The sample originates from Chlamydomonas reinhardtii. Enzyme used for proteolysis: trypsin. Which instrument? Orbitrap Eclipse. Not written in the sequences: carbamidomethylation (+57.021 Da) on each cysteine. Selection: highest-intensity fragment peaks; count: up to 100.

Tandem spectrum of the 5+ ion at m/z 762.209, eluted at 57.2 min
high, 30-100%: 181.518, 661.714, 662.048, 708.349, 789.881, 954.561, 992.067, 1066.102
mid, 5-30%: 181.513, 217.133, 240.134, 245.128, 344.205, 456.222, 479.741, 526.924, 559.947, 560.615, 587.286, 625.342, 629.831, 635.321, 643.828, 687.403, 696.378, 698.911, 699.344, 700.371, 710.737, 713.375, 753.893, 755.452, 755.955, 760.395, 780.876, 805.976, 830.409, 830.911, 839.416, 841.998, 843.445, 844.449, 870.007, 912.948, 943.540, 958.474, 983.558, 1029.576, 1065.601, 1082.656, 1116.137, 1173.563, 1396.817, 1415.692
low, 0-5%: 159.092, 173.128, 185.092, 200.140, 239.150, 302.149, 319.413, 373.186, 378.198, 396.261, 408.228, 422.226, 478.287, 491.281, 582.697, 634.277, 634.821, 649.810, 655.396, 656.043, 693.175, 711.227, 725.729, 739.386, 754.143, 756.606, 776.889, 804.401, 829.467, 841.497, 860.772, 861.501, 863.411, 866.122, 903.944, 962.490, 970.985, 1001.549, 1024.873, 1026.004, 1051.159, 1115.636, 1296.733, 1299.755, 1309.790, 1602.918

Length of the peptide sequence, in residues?
Length: 37 residues.

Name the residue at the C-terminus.
K = lysine.

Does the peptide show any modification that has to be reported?
No, none.

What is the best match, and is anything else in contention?
VSRGPQAFDGTGLEYVFPFGATLSVQKPAVPVLSSGK
Certainty: secure, 99%

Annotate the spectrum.
y20(2+) 992.067; y20(3+) M+1 662.048; y20(3+) 661.714; b15(2+) 789.881; y21(2+) M+1 1066.102; b14(2+) 708.349; y10 954.561; b16(2+) 839.416; y7 687.403; y21(3+) 710.737; y18(2+) 870.007; y19(2+) 943.540; y21(2+) 1065.601; b16-18(2+) M+1 830.911; y14(2+) 698.911; b15-18(2+) 780.876; b13(2+) 643.828; y16(2+) 805.976; b17(2+) 912.948; b16-18(2+) 830.409; b14 1415.692; b12(2+) 587.286; int. FP-28 217.133; b9 958.474; b7 696.378; b14-18(2+) 699.344; y15(2+) M+1 755.955; y14 1396.817; y7(2+) 344.205; y20-17(2+) 983.558; y15(2+) 755.452; y11 1082.656; b13-18(2+) M+1 635.321; b12 1173.563; b8 M+1 844.449; b6 625.342; b9(2+) 479.741; y17(2+) M+1 841.998; b8 843.445; int. FP 245.128; b13-18(2+) 634.821; b17-18(2+) 903.944; y4 378.198; b19-18(2+) 1026.004; y5 491.281; y13(2+) 655.396; int. PFGA 373.186; y18-17(2+) 861.501; y13 1309.790; y17(2+) 841.497; b8(2+) 422.226; int. KPAV 396.261; int. PFG 302.149

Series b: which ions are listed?
b6, b7, b8, b9, b12, b13, b14, b15, b16 and b17.

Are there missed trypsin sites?
The missed-cleavage count is 1, with no cut after R3.

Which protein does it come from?
Intraflagellar transport protein component IFT52 (Q944U2), residues 161 to 197 (other genes whose proteins hold it: 1).